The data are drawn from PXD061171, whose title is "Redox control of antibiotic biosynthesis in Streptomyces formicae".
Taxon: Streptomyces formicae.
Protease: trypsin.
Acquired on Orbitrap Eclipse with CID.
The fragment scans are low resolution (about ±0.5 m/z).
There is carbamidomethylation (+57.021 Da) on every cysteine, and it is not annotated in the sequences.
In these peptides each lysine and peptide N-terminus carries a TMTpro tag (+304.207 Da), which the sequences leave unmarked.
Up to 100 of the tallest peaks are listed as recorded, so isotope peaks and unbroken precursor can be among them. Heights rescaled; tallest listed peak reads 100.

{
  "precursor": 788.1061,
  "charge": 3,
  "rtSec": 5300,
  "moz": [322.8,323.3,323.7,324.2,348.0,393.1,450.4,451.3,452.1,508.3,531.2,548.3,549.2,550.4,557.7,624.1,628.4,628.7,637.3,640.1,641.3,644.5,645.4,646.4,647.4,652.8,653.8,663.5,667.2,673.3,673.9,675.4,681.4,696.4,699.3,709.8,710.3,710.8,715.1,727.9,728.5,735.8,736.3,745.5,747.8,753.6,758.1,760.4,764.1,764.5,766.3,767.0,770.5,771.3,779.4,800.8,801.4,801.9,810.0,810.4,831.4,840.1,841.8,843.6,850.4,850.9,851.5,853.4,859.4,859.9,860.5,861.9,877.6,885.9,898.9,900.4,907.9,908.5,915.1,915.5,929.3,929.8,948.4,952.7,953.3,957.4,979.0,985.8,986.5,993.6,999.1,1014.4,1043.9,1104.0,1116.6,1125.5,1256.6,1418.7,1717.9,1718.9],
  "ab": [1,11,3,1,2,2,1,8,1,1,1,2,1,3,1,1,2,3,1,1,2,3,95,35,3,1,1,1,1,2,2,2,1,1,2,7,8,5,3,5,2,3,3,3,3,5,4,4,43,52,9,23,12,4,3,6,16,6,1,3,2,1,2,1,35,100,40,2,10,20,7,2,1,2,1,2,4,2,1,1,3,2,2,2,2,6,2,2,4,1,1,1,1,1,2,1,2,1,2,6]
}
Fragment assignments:
451.3 → y1 +K
548.3 → y2 +P
645.4 → y3 +P
323.3 → y3(2+)
850.9 → y13(2+)
710.3 → b11(2+)
766.3 → b12(2+) +L
859.9 → b14(2+) +SV
907.9 → b15(2+) +P
727.9 → y10-H2O(2+)
644.5 → b4-H2O
800.8 → b13-H2O(2+)
452.1 → y1+i
646.4 → y3+i
Assignment: AQGTGGNFAFYLSVPPK (confident, 99%)
Calculated monoisotopic mass: 2361.2978 Da
Error: -0.6 ppm
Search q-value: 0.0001
From protein: Glucose-6-phosphate 1-dehydrogenase (zwf, A0A291Q587)
Location: 86-102
Order not fixed by the main ion series: A1-T4, G5-Y11, S13-V14